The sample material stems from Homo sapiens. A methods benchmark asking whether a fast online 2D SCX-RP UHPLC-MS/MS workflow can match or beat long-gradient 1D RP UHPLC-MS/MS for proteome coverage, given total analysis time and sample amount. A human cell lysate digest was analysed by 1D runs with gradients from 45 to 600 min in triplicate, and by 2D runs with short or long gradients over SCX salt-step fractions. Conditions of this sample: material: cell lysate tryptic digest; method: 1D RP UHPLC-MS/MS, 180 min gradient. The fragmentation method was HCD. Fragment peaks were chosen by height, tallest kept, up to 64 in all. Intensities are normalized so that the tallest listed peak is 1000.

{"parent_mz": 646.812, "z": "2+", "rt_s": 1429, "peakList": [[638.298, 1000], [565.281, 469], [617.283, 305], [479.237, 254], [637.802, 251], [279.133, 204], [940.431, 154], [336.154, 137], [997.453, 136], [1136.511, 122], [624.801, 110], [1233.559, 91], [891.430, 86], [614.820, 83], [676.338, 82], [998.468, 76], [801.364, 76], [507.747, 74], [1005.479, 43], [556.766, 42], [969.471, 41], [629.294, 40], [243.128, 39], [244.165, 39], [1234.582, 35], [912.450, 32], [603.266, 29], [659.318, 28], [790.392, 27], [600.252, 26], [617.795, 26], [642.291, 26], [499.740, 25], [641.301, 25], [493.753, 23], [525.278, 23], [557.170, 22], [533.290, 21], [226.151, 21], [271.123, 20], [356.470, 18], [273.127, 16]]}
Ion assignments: b2-NH3 at 271.123, y2 at 279.133, y3 at 336.154, b8++ at 479.237, b9++ at 507.747, b5-NH3 at 600.252, b5 at 617.283, p-H2O++ at 637.802, p-NH3++ at 638.298, y6-NH3 at 659.318, y6 at 676.338, b7 at 801.364, y8 at 891.430, b8-NH3 at 940.431, b9-NH3 at 997.453, y9 at 1005.479, y10 at 1136.511
Hits: {"RMNTNPSRGPY": "99%"}
Modified residues: none
Formula: C53H85N19O17S
Monoisotopic mass: 1291.6092 Da
Matched intensity: 68%
Bond coverage: 7 of 10
Species: Homo sapiens
Neutral mass: 1291.609 Da